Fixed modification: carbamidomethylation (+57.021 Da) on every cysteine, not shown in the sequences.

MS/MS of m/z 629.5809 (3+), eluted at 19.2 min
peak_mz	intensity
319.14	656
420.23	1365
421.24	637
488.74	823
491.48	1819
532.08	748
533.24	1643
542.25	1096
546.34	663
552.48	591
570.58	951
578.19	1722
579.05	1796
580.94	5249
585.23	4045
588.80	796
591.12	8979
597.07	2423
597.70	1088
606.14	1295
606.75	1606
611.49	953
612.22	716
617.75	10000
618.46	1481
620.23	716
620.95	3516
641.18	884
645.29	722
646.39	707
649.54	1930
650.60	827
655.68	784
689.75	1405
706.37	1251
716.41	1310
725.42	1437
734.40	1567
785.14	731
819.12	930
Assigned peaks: y3 319.14, y4 420.23, y5 491.48, b10-H3PO4++ 542.25, y6 578.19, b10++ 591.12, prec-H3PO4+++ 597.07, b6 618.46, y7 649.54, y7 13C 650.60, y8 706.37, b14-H2O++ 725.42, b14++ or y14-H2O++ 734.40
Putative peptide: SRTGSES[Phospho]S[Phospho]QTGASATSGR (doubtful); or S[Phospho]RTGSESS[Phospho]QTGASATSGR (doubtful); or SRTGS[Phospho]ESS[Phospho]QTGASATSGR (doubtful); or SRT[Phospho]GSESS[Phospho]QTGASATSGR (doubtful)
Too few site-determining ions to place the modification firmly.

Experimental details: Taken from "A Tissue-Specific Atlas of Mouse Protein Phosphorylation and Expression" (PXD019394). The sample analysed here came from Mus musculus. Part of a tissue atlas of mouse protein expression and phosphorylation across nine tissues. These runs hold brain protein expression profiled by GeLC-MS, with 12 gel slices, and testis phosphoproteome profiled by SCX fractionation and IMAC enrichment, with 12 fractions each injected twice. Conditions of this sample: run type: fraction series; material: testis; extract: phosphopeptides, SCX-IMAC enrichment; fraction: 6. Proteolytic enzyme: trypsin. The spectra come from LTQ Orbitrap, and fragmentation was by CID. Expect fragment mass errors of up to 0.5 m/z.